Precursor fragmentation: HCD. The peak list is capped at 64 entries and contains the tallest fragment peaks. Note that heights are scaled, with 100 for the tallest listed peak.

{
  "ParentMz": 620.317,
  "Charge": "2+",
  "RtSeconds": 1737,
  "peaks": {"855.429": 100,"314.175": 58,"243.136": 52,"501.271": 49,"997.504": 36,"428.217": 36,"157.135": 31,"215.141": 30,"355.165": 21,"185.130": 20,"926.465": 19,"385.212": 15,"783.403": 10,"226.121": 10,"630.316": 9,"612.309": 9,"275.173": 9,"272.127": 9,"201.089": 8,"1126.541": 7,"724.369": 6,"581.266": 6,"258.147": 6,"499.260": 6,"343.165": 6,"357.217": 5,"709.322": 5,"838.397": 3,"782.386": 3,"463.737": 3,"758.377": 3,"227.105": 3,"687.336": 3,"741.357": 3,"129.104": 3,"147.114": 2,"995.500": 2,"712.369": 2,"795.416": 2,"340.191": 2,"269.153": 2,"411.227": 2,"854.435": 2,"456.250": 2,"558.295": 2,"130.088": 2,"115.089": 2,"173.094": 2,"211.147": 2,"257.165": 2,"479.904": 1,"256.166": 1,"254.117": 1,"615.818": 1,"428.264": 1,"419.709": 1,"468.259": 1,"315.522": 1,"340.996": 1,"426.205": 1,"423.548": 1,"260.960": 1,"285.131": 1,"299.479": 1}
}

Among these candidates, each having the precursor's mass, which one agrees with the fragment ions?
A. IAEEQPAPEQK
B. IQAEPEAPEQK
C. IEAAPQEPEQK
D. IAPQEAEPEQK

C (IEAAPQEPEQK). Ion matches (b and y): 8 for A, 4 for B, 15 for C and 6 for D.

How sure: 99%
Annotated peaks: 147.114 (y(1) +K), 275.173 (y(2) +Q), 501.271 (y(4) +PE), 630.316 (y(5) +E), 758.377 (y(6) +Q), 855.429 (y(7) +P), 428.217 (y(7)++), 926.465 (y(8) +A), 463.737 (y(8)++), 997.504 (y(9) +A), 499.260 (y(9)++), 1126.541 (y(10) +E), 243.136 (b(2) +IE), 314.175 (b(3) +A), 385.212 (b(4) +A), 129.104 (y(1)-H2O), 130.088 (y(1)-NH3), 257.165 (y(2)-H2O), 258.147 (y(2)-NH3), 612.309 (y(5)-H2O), 838.397 (y(7)-NH3), 419.709 (y(7)-NH3++), 215.141 (a(2)), 357.217 (a(4)), 173.094 (internal-EA-CO), 201.089 (internal-EA), 226.121 (internal-PQ), 227.105 (internal-EP), 254.117 (internal-EAA-H2O), 272.127 (internal-EAA), 355.165 (internal-PQE), 426.205 (internal-APQE), 581.266 (internal-PQEPE), 709.322 (internal-PQEPEQ)